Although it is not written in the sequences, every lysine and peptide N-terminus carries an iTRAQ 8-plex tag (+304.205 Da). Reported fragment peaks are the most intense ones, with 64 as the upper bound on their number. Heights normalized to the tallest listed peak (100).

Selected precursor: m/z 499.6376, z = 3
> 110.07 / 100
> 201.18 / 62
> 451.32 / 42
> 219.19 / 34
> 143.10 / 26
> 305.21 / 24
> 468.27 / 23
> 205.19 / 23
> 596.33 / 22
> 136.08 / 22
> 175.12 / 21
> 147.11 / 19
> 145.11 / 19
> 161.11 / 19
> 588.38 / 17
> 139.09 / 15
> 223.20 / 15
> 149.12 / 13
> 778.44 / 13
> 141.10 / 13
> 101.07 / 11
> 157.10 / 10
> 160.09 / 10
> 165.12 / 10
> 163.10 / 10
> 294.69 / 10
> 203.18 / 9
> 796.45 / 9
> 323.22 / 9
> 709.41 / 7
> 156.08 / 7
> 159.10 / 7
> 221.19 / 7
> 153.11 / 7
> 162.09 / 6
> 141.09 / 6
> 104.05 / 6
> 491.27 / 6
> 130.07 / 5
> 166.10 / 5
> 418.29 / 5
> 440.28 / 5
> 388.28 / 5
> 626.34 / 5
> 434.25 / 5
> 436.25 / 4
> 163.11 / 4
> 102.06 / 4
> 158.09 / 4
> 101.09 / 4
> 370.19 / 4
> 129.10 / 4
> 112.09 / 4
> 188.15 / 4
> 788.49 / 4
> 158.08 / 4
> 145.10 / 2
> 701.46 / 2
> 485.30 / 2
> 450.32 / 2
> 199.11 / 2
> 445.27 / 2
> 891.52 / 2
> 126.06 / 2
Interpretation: YQLSIHK
Certainty: 99%
Next best: none found
Formula: C55[13C]14H113N17[15N]2O17
Calculated mass: 1495.8972 Da
Precursor error: -4.2 ppm
Explained intensity: 40%
Precursor neutral mass: 1495.891 Da
Order taken from the database: none
Assignments: [(451.32, "y1"), (588.38, "y2"), (294.69, "y2 2+"), (701.46, "y3"), (788.49, "y4"), (468.27, "b1"), (596.33, "b2"), (709.41, "b3"), (796.45, "b4"), (778.44, "b4-H2O"), (891.52, "b5-H2O"), (440.28, "a1"), (101.07, "immonium Q"), (110.07, "immonium H"), (136.08, "immonium Y"), (305.21, "intact tag")]

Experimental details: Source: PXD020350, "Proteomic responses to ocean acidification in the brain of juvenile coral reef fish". Organism: Acanthochromis polyacanthus. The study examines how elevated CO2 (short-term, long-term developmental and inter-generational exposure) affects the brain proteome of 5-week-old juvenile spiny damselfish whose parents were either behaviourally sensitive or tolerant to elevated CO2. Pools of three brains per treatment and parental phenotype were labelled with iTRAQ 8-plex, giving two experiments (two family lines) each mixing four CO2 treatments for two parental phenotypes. Sample details: material: whole brain; time: juvenile, 5 weeks old; extract: protein, tryptic peptides, SCX fractionated; mixed channels: control and elevated CO2 (short-term, long-term, inter-generational) for sensitive and tolerant parental phenotypes. Digested with trypsin. The spectra were recorded on Q Exactive HF.